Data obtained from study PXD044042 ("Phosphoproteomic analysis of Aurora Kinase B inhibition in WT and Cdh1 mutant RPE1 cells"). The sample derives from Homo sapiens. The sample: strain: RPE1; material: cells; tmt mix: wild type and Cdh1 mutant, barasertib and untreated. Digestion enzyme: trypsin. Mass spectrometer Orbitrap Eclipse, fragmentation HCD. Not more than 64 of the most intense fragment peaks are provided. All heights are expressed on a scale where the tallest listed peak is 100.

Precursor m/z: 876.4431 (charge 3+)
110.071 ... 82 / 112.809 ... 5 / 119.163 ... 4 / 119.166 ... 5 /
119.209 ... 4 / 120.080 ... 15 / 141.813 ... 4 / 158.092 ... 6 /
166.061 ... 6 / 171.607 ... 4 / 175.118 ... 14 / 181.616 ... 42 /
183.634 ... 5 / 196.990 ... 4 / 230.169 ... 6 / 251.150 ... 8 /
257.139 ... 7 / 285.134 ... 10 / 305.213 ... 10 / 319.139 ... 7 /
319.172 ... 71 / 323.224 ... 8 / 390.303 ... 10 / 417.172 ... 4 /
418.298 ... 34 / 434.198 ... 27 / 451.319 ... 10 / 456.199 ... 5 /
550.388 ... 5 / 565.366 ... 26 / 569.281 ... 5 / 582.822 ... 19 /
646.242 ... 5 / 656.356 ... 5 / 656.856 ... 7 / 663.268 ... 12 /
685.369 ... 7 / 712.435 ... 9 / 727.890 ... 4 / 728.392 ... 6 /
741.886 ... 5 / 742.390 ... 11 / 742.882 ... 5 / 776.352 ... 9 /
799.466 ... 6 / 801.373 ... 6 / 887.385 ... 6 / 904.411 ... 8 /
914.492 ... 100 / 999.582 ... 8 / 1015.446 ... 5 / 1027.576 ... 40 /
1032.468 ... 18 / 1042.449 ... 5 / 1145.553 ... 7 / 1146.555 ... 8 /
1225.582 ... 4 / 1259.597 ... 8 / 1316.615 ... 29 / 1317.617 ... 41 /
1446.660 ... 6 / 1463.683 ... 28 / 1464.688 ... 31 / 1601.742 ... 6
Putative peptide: (tmtpro)-IFFSDIHFGNIQQINDDGSR [firm]
Modified residues: a TMTpro tag on the N-terminus
Mass error: -1.0 ppm
Cleavages seen: 17 of 19
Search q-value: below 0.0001
From protein: Prolow-density lipoprotein receptor-related protein 1 (LRP1, Q07954)
Protein positions: 2255-2274
Protein's organism: Homo sapiens
Observed mass: 2626.307 Da
Peak annotations:
175.118: y1+
319.172: y3+
434.198: y4+
663.268: y6+
776.352: y7+
904.411: y8+
1032.468: y9+
1145.553: y10+
1259.597: y11+
1316.615: y12+
1463.683: y13+
418.298: b1+
565.366: b2+
712.435: b3+
799.466: b4+
914.492: b5+
1027.576: b6+
582.822: b7++
656.356: b8++
741.886: b10++
158.092: y1-NH3+
417.172: y4-NH3+
646.242: y6-NH3+
887.385: y8-NH3+
1015.446: y9-NH3+
1446.660: y13-NH3+
1146.555: b17-NH3++
390.303: a1+
999.582: a6+
251.150: int. IH
257.139: int. HF-CO
285.134: int. HF
319.139: int. FGN
456.199: int. HFGN
110.071: imm H
120.080: imm F
305.213: whole tag
656.856: b8++ isotope
1317.617: y12+ isotope
1464.688: y13+ isotope